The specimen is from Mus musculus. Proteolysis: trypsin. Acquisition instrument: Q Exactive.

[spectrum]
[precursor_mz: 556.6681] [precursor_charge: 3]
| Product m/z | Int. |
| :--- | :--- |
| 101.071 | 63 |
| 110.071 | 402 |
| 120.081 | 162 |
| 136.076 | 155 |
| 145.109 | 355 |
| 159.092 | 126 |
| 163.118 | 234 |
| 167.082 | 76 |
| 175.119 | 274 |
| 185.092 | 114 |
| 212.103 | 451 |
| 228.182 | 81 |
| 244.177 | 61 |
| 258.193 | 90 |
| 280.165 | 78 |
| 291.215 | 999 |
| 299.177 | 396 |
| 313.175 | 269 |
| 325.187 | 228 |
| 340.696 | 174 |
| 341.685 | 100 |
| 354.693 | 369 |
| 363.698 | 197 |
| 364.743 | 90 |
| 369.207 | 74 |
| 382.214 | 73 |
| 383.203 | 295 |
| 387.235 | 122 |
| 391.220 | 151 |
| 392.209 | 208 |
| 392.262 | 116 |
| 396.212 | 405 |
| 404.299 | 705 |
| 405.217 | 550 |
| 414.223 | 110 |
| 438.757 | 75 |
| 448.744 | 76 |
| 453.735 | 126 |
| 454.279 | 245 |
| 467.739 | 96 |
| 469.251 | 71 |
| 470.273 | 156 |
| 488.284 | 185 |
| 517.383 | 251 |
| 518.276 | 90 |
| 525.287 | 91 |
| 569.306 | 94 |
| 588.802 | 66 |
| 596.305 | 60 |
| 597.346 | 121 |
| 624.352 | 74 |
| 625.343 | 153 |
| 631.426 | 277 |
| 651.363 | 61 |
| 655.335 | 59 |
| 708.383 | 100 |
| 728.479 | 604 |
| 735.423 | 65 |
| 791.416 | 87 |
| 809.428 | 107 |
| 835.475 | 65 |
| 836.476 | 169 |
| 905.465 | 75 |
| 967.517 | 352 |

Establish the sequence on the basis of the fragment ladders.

The neutral mass is 1666.982 Da for the 3+ precursor at m/z 556.6681.

y ions read from the C-terminal end; the starting point is water plus a proton (19.018):
y1 291.215: +272.197 = K(+144.10)
y2 404.299: +113.084 = L/I
y3 517.383: +113.084 = L/I
y4 631.426: +114.043 = N
y5 728.479: +97.053 = P
Mass difference, last y ion to MH+: 939.51 = a stretch of undetermined residues

Here is the b series, read from the N-terminus and starting from a proton (1.007):
b1 258.193: +257.186 = L/I with the terminal +144.10
b2 387.235: +129.042 = E
b3 488.284: +101.049 = T
b4 625.343: +137.059 = H

Across the two ladders, b 625.343 to the complement of y 728.479: 315.18 = a stretch of undetermined residues

Combined: [+144.1021]-LETH<315.18>PNLLK[+144.1021]. These steps give only the mass of each gap. Leu and Ile weigh the same, so both are written L.

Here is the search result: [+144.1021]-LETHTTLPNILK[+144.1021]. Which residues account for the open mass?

TTL accounts for the 315.18 gap (calc. 315.179).
Total: 1666.986 Da calculated, 1666.982 Da from the precursor.

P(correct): 99%
Ion assignments: 110.071: imm H, 145.109: intact tag, 212.103: int PN, 258.193: b1, 291.215: y1, 313.175: b4²⁺, 325.187: int LPN, 354.693: b5-H2O²⁺, 363.698: b5²⁺, 364.743: y5²⁺, 387.235: b2, 404.299: y2, 405.217: b6-H2O²⁺, 414.223: b6²⁺, 470.273: b3-H2O, 488.284: b3, 517.383: y3, 597.346: a4, 625.343: b4, 631.426: y4, 708.383: b5-H2O, 728.479: y5, 809.428: b6-H2O